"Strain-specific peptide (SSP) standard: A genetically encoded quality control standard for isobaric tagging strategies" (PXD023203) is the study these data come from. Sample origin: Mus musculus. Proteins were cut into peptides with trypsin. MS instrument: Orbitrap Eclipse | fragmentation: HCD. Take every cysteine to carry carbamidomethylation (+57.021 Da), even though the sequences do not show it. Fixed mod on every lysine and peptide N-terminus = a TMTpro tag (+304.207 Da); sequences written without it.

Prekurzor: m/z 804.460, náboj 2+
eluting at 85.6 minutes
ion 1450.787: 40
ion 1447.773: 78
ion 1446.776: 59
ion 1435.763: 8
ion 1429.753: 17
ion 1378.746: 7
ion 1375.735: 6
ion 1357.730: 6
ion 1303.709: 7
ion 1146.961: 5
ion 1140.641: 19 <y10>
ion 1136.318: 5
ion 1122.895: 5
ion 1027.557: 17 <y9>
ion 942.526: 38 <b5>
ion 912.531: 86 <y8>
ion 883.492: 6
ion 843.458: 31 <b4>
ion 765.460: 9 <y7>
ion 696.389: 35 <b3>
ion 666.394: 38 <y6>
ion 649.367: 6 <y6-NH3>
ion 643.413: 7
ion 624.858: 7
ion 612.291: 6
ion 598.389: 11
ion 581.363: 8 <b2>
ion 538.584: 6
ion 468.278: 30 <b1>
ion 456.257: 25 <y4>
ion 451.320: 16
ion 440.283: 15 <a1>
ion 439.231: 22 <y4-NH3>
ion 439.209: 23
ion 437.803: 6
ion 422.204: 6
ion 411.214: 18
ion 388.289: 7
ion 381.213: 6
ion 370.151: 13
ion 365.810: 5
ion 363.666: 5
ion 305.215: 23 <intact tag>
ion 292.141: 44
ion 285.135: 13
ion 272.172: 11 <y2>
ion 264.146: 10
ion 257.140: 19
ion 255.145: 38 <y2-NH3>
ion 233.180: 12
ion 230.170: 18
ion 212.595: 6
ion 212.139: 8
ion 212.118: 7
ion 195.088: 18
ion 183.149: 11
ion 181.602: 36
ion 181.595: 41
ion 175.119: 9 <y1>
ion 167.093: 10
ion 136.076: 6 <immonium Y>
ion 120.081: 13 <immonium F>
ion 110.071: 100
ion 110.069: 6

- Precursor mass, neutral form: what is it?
  1606.905 Da, from (m/z − 1.00728) × 2.

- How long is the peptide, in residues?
  Residue count: 11.

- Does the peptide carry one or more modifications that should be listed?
  No modifications to list.

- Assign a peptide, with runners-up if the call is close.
  YIDFVPIPSPR 99%

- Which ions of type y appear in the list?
  y1, y2, y4, y6, y7, y8, y9 and y10.

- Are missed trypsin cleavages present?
  Missed cleavages: none.